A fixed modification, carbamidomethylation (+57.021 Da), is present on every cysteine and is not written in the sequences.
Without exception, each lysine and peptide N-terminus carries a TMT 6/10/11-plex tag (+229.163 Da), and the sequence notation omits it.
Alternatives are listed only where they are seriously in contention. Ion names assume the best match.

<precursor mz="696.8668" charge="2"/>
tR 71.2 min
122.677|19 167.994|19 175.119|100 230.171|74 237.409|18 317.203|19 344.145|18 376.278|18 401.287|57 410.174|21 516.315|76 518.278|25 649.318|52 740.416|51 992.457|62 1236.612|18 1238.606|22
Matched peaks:
y1+	175.12
cleaved tag	230.17
b1+	317.20
int LDD	344.15
y3+	401.29
y4+	516.32
b3+	518.28
b4+	649.32
b7+	992.46
Proposed sequence: SSNMLDDILR
Assignment confidence: 99%
Formula: C55[13C]4H102N15[15N]O20S; Monoisotopic mass: 1391.7282 Da; Mass error: -6.5 ppm; Share of listed intensity explained: 72%; Backbone bonds with an ion: 6 of 9; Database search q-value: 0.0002; Protein: Fgg protein (fgg, Q7ZVG7); Residues: 106-115; Residues whose order the peaks leave open: S2-N3, L5-D6

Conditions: This one is from Danio rerio. Sample conditions: material: liver; time: 21 days exposure. The protease used was trypsin. Source instrument: Q Exactive.